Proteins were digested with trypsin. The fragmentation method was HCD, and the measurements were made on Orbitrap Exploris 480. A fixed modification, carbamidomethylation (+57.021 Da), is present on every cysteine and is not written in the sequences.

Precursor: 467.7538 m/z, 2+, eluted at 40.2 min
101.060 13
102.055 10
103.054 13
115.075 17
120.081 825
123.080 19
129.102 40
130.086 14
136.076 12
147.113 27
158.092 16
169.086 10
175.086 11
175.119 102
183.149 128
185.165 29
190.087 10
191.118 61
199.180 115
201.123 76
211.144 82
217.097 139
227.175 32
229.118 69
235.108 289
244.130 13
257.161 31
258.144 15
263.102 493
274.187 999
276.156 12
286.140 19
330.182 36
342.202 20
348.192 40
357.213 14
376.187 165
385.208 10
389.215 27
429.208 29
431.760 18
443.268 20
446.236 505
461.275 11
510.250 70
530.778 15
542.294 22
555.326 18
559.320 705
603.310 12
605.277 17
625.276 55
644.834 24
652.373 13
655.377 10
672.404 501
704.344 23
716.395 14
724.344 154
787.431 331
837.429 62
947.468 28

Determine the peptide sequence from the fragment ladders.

Converting the precursor at m/z 467.7538 (2+) to neutral mass gives 933.493 Da.

y ladder (C-terminus first), start = water + proton (19.018):
y1 175.119: +156.101 = R
y2 274.187: +99.068 = V
y3 389.215: +115.028 = D
y4 446.236: +57.021 = G
y5 559.320: +113.084 = L/I
y6 672.404: +113.084 = L/I
y7 787.431: +115.027 = D
Remaining mass between the last y ion and MH+: 147.07 = F

b-ion ladder, read starting at the N-terminus, from a single proton (1.007):
b2 263.102: +262.095 = possibly D + F, or M + M
b3 376.187: +113.085 = L/I

Matched peptide: FDIIGDVR. Calculated mass: 933.492 Da. The mass differences alone cannot distinguish L from I.

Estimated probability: 0.99
Annotated peaks: 175.119 is y1, 274.187 is y2, 389.215 is y3, 446.236 is y4, 559.320 is y5, 672.404 is y6, 787.431 is y7, 263.102 is b2, 376.187 is b3, 158.092 is y1-NH3, 257.161 is y2-NH3, 429.208 is y4-NH3, 542.294 is y5-NH3, 655.377 is y6-NH3, 235.108 is a2, 348.192 is a3, 199.180 is int II-CO, 201.123 is int DI-CO, 227.175 is int II, 229.118 is int DI, 286.140 is int IGD, 342.202 is int DII, 385.208 is int IGDV, 120.081 is immonium F